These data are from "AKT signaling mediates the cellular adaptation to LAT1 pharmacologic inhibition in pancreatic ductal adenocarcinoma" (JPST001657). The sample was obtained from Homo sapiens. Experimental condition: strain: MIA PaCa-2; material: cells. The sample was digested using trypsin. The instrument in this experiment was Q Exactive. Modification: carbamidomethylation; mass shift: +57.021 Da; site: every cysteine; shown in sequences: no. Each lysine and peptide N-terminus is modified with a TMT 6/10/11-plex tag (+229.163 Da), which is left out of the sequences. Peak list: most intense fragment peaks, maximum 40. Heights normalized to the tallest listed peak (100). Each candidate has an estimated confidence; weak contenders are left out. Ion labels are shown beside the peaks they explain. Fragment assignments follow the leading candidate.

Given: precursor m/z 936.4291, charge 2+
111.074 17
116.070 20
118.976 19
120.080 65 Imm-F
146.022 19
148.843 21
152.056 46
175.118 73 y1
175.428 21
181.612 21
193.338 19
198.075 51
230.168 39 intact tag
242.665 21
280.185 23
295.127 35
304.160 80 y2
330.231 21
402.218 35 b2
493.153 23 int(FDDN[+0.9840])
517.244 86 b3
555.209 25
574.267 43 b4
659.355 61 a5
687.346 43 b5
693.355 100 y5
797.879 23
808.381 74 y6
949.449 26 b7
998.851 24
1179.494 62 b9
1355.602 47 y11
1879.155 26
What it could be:
  GDDGIFDDN[+0.9840]FIEER, probability 0.99
Modifications: deamidation on N9
Formula: C78[13C]4H119N18[15N]O31
Monoisotopic mass: 1870.8424 Da
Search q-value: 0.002
Protein: Sorting nexin-3 (SNX3, O60493)
Protein positions: 105-118
Order taken from the database: G1-D2, F6-D7, F10-E12